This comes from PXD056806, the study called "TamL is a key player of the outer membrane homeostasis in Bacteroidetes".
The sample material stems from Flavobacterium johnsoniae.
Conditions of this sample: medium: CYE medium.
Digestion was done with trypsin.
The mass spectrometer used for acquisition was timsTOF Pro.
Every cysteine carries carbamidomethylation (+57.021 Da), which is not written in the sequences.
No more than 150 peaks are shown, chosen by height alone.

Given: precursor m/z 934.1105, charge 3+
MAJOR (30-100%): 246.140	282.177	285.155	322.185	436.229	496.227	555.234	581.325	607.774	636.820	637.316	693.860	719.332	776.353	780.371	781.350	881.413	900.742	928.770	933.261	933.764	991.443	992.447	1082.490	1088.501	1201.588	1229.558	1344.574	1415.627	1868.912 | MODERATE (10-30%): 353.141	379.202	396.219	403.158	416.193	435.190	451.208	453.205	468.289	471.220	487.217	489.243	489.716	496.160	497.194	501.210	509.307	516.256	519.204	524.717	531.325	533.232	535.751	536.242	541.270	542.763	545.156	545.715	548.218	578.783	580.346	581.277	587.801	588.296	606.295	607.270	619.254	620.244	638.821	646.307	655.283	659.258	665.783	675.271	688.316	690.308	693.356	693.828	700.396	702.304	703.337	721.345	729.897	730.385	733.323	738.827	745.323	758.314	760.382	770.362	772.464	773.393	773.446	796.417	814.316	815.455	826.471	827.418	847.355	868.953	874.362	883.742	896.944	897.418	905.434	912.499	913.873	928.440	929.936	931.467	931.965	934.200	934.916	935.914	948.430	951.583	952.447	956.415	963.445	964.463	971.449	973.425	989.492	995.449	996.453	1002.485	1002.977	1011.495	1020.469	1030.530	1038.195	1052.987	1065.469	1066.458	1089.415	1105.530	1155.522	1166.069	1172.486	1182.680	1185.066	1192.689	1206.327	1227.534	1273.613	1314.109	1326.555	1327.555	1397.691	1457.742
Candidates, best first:
  QGVADTFGTNPLALADFSNTTNENFR (0.99)
Formula: C121H182N34O43
Error: -0.1 ppm
Intensity explained: 34%
Cleavages seen: 16 of 25
Source protein: SusC-like TonB-dependent receptor (Fjoh_2020, A5FIC3)
Position in protein: 396-421
Order taken from the database: Q1-V3, A4-D5, T6-F7, T9-N10, A13-L14, T21-E23, F25-R26
Ions assigned: b(3) (285.155), y(2) (322.185), int(ADTF) (435.190), y(3) (436.229), b(5)-H2O (453.205), b(5) (471.220), y(8)-NH3++ (489.716), y(9)-NH3++ (533.232), b(6)-NH3 (555.234), int(PLALAD) (581.325), b(7)-NH3 (702.304), b(7) (719.332), b(8) (776.353), y(6) (780.371), y(7) (881.413), y(16)-NH3++ (896.944), y(16)++ (905.434), p-NH3+++ (928.440), p-NH3+++ 13C (928.770), b(10)-H2O (973.425), b(10) (991.443), b(10) 13C (992.447), y(8) (995.449), y(8) 13C (996.453), y(9)-NH3 (1065.469), y(9) (1082.490), b(11) (1088.501), b(12) (1201.588), y(10) (1229.558), y(11)-H2O (1326.555), y(11)-NH3 (1327.555), y(11) (1344.574), y(12) (1415.627)